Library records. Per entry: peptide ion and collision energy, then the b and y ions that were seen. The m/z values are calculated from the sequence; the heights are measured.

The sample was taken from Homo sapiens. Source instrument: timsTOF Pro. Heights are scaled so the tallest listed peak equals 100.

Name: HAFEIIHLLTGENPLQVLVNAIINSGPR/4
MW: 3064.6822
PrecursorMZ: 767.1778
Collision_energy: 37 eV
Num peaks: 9
530.268 62 y(5)
537.808 100 b(9)^2
711.382 72 b(6)
738.386 90 b(13)^2
827.473 59 y(8)
907.483 44 b(16)^2
941.516 59 y(9)
1040.585 52 y(10)
1109.631 41 y(21)^2

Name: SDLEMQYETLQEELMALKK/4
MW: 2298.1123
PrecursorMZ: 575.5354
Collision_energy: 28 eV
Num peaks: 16
316.150 96 b(3)
388.292 38 y(3)
445.193 49 b(4)
459.329 33 y(4)
481.273 55 y(8)^2
545.302 57 y(9)^2
576.233 57 b(5)
590.369 39 y(5)
601.844 46 y(10)^2
652.368 41 y(11)^2
703.453 40 y(6)
704.292 25 b(6)
716.889 70 y(12)^2
798.421 100 y(13)^2
961.539 20 y(8)
1089.597 30 y(9)

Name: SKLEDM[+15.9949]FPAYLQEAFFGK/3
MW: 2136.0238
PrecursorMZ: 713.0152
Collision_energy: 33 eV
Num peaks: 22
351.203 13 y(3)
413.708 62 y(7)^2
434.199 66 b(7)^2
458.261 47 b(4)
498.271 65 y(4)
518.244 82 b(9)^2
551.782 62 y(9)^2
569.308 70 y(5)
573.288 21 b(5)
599.776 59 b(10)^2
698.351 38 y(6)
720.323 46 b(6)
720.347 52 b(12)^2
784.869 100 b(13)^2
826.409 78 y(7)
867.392 43 b(7)
939.493 35 y(8)
1035.482 45 b(9)
1102.557 33 y(9)
1173.594 49 y(10)
1198.545 24 b(10)
1311.629 30 b(11)

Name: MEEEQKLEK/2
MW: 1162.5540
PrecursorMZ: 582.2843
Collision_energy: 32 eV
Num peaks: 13
261.090 76 b(2)
389.239 64 y(3)
390.133 58 b(3)
517.334 99 y(4)
519.176 100 b(4)
645.393 80 y(5)
647.234 41 b(5)
774.436 35 y(6)
775.329 68 b(6)
888.413 21 b(7)
903.478 39 y(7)
1017.456 49 b(8)
1032.521 68 y(8)

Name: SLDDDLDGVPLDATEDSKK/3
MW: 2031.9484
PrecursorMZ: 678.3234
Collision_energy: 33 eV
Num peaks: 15
316.150 49 b(3)
362.240 15 y(3)
431.177 68 b(4)
477.267 65 y(4)
546.204 59 b(5)
552.283 85 y(10)^2
630.328 94 y(12)^2
707.357 39 y(6)
778.394 66 y(7)
831.337 56 b(8)
893.421 32 y(8)
916.923 100 y(17)^2
930.405 35 b(9)
1103.558 44 y(10)
1259.648 75 y(12)

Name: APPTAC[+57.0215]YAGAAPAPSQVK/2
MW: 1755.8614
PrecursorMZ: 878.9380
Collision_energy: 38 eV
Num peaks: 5
558.325 68 y(5)
726.414 100 y(7)
960.424 28 b(10)
996.547 48 y(11)
1031.462 57 b(11)

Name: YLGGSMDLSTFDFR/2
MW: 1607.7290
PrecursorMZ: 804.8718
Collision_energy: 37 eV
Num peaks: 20
277.155 64 b(2)
322.187 20 y(2)
334.176 40 b(3)
437.214 37 y(3)
478.230 44 b(5)
584.283 82 y(4)
609.270 92 b(6)
685.330 100 y(5)
724.297 47 b(7)
772.362 73 y(6)
837.381 29 b(8)
885.446 32 y(7)
924.413 17 b(9)
1000.473 66 y(8)
1025.461 28 b(10)
1131.514 13 y(9)
1218.546 18 y(10)
1275.567 24 y(11)
1287.556 11 b(12)
1332.589 35 y(12)

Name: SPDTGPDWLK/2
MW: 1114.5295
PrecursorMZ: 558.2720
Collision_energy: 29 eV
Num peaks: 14
260.197 20 y(2)
300.119 100 b(3)
401.167 32 b(4)
446.276 38 y(3)
458.188 46 b(5)
555.241 20 b(6)
561.303 30 y(4)
658.356 70 y(5)
670.268 13 b(7)
715.377 57 y(6)
816.425 60 y(7)
856.347 26 b(8)
931.452 99 y(8)
1028.505 39 y(9)

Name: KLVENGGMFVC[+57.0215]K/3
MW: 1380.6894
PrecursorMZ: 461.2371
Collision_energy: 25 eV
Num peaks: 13
307.143 55 y(2)
341.255 51 b(3)
406.212 39 y(3)
470.297 100 b(4)
553.280 48 y(4)
584.340 48 b(5)
641.362 33 b(6)
684.321 30 y(5)
698.383 38 b(7)
741.342 47 y(6)
798.364 36 y(7)
829.424 35 b(8)
976.492 23 b(9)

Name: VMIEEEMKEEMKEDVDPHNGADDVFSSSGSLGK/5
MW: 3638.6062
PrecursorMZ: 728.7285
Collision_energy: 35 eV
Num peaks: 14
317.218 39 y(3)
344.200 3 b(3)
361.688 31 y(8)^2
404.250 43 y(4)
461.272 12 y(5)
548.304 21 y(6)
602.285 26 b(5)
635.336 56 y(7)
722.368 100 y(8)
731.328 24 b(6)
869.436 23 y(9)
876.380 42 b(14)^2
983.428 15 b(16)^2
1221.535 11 b(21)^2

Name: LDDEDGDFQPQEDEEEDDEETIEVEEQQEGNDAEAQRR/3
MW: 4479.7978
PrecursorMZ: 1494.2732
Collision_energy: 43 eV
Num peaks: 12
473.188 100 b(4)
573.268 62 y(10)^2
588.215 44 b(5)
730.395 35 y(6)
760.263 57 b(7)
765.848 68 y(13)^2
830.370 15 y(14)^2
879.904 75 y(15)^2
907.332 65 b(8)
944.425 45 y(16)^2
1000.967 79 y(17)^2
1035.390 47 b(9)